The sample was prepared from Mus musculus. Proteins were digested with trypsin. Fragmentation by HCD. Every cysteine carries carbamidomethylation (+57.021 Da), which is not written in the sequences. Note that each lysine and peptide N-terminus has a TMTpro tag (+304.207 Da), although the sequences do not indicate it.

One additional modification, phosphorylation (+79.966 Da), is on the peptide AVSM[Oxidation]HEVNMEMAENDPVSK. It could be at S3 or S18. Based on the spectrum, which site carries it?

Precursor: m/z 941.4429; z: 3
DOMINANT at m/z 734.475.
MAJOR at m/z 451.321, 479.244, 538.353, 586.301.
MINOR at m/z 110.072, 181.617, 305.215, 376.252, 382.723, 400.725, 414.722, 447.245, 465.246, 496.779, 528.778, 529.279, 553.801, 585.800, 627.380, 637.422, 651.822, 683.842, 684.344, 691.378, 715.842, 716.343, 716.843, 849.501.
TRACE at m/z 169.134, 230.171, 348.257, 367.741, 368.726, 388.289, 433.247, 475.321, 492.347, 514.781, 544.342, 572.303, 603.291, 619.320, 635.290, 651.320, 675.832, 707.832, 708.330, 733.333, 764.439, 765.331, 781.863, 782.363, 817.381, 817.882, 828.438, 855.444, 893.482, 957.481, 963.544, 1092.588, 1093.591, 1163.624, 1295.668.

AVS[Phospho]M[Oxidation]HEVNMEMAENDPVSK, with S3 as the site. Looking at y2 at 538.353, y3 at 637.422 and y4 at 734.475, the match is with S3, not with S18.

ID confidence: very high
Assignments:
110.072: H immonium
305.215: intact tag
348.257: a1
367.741: y4^2
376.252: b1
414.722: b5-H3PO4^2
451.321: y1
475.321: b2
479.244: b6-H3PO4^2
528.778: b7-H3PO4^2
538.353: y2
544.342: b3-H3PO4
585.800: b8-H3PO4^2
586.301: b8-H3PO4^2 M+1
637.422: y3
651.320: b9-H3PO4^2
651.822: b9-H3PO4^2 M+1
691.378: b4-H3PO4
715.842: b10-H3PO4^2
716.343: b10-H3PO4^2 M+1
716.843: b10-H3PO4^2 M+2
734.475: y4
828.438: b5-H3PO4
849.501: y5
957.481: b6-H3PO4
963.544: y6
1092.588: y7
1093.591: y7 M+1
1163.624: y8